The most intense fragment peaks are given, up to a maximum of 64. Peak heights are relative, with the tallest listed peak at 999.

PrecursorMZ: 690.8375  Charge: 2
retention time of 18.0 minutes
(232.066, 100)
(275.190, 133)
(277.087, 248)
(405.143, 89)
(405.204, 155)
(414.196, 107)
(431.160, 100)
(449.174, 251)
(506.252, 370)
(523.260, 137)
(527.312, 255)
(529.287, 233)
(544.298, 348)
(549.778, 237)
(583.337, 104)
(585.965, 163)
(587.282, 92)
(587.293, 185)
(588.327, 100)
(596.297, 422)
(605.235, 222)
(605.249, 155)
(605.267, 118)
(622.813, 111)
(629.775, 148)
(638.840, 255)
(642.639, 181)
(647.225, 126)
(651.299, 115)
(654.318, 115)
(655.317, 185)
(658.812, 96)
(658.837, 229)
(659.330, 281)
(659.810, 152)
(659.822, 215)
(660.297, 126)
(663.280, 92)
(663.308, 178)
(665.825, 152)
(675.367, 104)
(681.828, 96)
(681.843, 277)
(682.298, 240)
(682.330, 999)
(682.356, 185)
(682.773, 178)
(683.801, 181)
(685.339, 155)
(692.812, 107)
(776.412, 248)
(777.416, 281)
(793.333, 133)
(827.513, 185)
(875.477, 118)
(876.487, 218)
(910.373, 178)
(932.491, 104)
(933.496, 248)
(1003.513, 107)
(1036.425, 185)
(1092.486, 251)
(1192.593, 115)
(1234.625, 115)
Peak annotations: y5 = 588.327; y6 = 675.367; y7 = 776.412; y8 = 875.477; y9 = 932.491; b2 = 277.087; b4 = 449.174; b6 = 605.267; b8 = 793.333; b4-H2O = 431.160; prec-CH4SO^2 = 658.837; prec-H2O^2 = 681.828; prec-NH3^2 = 682.330
Peptide call: M[+15.9949]ETAGVTSAEIQK
ID confidence: high, 99%
Modified residues: oxidation on M1 | Precursor error: +0.1 ppm | Backbone bonds with an ion: 6 of 12 | Protein: Complement component 8, alpha polypeptide (C8A, Q2KIH5) | Taxon: Bos taurus | Precursor neutral mass: 1379.660 Da | Stretches of unproven order: M1-E2, T3-A4, A9-K13

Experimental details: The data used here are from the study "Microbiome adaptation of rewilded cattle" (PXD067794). Species of origin: Bos taurus. Sample details: material: feces; setting: rewilded free-ranging herd, forest and coastal foraging; extract: microbial cell protein, in-gel tryptic digest. Proteins were cut into peptides with trypsin. Spectra from timsTOF Pro.